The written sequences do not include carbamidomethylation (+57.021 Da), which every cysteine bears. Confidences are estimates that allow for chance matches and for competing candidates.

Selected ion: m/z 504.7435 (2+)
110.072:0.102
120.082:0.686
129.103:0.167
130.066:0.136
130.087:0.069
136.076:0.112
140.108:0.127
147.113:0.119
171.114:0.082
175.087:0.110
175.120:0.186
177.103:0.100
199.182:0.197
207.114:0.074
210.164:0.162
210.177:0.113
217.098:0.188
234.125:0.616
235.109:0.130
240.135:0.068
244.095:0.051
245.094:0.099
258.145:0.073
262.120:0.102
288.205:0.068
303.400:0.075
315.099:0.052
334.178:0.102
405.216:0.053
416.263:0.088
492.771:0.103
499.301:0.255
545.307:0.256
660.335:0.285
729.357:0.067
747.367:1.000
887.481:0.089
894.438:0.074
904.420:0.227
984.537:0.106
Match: NFSDEQLR
Estimated probability: 99%
Competing matches: none found
PTMs: none; Calculated mass: 1007.4672 Da; Precursor mass error: +5.2 ppm; Protein: Transgelin (Chd64, Q9VZI1); Residues: 152-159; Observed mass: 1007.472 Da; Residues whose order the peaks leave open: none
Fragment annotation:
- y6, 747.367
- immonium F, 120.082
- a2, 234.125
- y5, 660.335
- y4, 545.307
- int FS-H2O, 217.098
- y1, 175.120
- int FS, 235.109
- b2, 262.120
- b2-NH3, 245.094
- y3, 416.263
- int FS-CO, 207.114
- y7, 894.438
- y2, 288.205
- y6-H2O, 729.357

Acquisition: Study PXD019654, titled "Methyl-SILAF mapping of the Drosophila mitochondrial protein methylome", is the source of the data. Biological source: Drosophila melanogaster. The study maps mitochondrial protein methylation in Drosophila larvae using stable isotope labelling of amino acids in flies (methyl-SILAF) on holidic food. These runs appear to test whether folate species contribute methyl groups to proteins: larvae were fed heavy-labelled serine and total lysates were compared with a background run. Larvae grown on holidic food with light or isotope-labelled serine; total larval proteins reduced, alkylated, trypsin-digested, desalted on C18; LC-MS/MS on Q Exactive HF. The proteins had been digested by trypsin. Tandem mass spectra were obtained by HCD.